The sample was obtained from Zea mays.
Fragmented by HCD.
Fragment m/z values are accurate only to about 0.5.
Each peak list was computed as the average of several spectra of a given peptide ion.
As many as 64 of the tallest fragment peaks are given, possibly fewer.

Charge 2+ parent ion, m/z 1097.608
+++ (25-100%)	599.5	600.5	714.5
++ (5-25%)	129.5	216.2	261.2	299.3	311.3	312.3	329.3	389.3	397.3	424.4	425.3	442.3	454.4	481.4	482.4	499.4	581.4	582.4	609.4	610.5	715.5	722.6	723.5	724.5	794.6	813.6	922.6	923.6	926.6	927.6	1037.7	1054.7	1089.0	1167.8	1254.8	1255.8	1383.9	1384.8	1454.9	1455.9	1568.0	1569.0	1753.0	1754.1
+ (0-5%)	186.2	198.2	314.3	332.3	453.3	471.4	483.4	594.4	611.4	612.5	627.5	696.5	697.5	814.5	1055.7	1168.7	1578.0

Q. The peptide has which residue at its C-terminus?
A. Residue: lysine (K).

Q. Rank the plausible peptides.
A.
  QSLLGQLAESLQLVDPLGANK (secure, 99%)

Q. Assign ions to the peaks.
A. b2-H2O+ = 198.2, b2+ = 216.2, y2+ = 261.2, b3-H2O+ = 311.3, y3-H2O+ = 314.3, b3+ = 329.3, y3+ = 332.3, y4+ = 389.3, b4-H2O+ = 424.4, b4-NH3+ = 425.3, b4+ = 442.3, a5+ = 471.4, b5-H2O+ = 481.4, b5-NH3+ = 482.4, b5-NH3+ isotope = 483.4, b5+ = 499.4, y6-H2O+ = 581.4, y6-NH3+ = 582.4, y6+ = 599.5, y6+ isotope = 600.5, b6-H2O+ = 609.4, b6-NH3+ = 610.5, b6-NH3+ isotope = 611.4, b6+ = 627.5, y7-H2O+ = 696.5, y7-NH3+ = 697.5, y7+ = 714.5, y7+ isotope = 715.5, b7-H2O+ = 722.6, b7-NH3+ = 723.5, b7-NH3+ isotope = 724.5, b8-NH3+ = 794.6, y8+ = 813.6, y8+ isotope = 814.5, b9-H2O+ = 922.6, b9-NH3+ = 923.6, y9+ = 926.6, y9+ isotope = 927.6, y10-NH3+ = 1037.7, y10+ = 1054.7, y10+ isotope = 1055.7, y11+ = 1167.8, y11+ isotope = 1168.7, y12+ = 1254.8, y12+ isotope = 1255.8, y13+ = 1383.9, y13+ isotope = 1384.8, y14+ = 1454.9, y14+ isotope = 1455.9, y15+ = 1568.0, y15+ isotope = 1569.0, b15-H2O+ = 1578.0, y17+ = 1753.0, y17+ isotope = 1754.1

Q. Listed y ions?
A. y2, y3, y4, y6, y7, y8, y9, y10, y11, y12, y13, y14, y15 and y17.

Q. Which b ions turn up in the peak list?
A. b2, b3, b4, b5 and b6.

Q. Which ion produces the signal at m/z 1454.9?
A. The m/z 1454.9 peak is y14+, meaning the last 14 residues (AESLQLVDPLGANK), charge 1+.